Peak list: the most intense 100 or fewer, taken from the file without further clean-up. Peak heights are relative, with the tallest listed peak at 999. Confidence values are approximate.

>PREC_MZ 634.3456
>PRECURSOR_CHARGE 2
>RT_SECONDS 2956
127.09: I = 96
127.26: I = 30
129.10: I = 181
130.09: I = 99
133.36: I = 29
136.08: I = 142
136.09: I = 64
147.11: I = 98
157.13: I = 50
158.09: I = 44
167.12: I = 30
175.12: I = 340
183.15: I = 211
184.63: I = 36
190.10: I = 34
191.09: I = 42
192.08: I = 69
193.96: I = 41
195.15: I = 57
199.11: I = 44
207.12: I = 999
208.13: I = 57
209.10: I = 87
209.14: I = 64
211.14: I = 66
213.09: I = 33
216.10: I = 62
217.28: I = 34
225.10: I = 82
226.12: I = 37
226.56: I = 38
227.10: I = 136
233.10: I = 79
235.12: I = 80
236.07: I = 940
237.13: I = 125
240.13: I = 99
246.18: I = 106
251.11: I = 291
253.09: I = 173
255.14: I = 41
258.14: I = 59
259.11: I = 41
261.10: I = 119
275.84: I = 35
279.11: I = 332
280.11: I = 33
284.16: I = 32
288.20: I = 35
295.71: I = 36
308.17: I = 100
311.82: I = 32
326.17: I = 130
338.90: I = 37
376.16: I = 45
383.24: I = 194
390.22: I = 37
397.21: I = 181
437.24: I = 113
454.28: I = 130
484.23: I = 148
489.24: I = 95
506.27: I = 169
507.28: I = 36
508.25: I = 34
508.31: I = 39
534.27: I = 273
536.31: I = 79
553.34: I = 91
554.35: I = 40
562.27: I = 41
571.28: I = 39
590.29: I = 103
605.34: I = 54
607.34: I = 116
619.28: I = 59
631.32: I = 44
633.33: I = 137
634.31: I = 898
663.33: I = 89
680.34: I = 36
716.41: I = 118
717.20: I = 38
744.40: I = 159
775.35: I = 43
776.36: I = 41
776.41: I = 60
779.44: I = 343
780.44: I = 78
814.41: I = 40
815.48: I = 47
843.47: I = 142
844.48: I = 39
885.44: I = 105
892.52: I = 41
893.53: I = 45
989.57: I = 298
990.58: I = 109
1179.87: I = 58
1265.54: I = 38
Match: (+26.02)-DHPLPEVAHVK (leaning)
Annotation:
129.10: y1-H2O
130.09: y1-NH3
147.11: y1
246.18: y2
251.11: a2
261.10: b2-H2O
279.11: b2
280.11: b2 13C
308.17: internal-VAH
326.17: internal-PEV
376.16: b3
383.24: y3
390.22: y7++
397.21: internal-PEVA
437.24: internal-PLPE
454.28: y4
489.24: b4
534.27: internal-PEVAH
536.31: internal-PLPEV
553.34: y5
554.35: y5 13C
607.34: internal-PLPEVA
633.33: internal-PEVAHV
779.44: y7
780.44: y7 13C
814.41: b7
885.44: b8
892.52: y8
893.53: y8 13C
989.57: y9
990.58: y9 13C

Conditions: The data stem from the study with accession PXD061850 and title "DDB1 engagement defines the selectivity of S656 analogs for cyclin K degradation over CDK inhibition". Sample origin: Homo sapiens. Conditions of this sample: strain: OCI-AML5; material: cells. Peptides were produced with trypsin as the protease. The mass spectrometer used was Q Exactive HF, with HCD as the fragmentation method.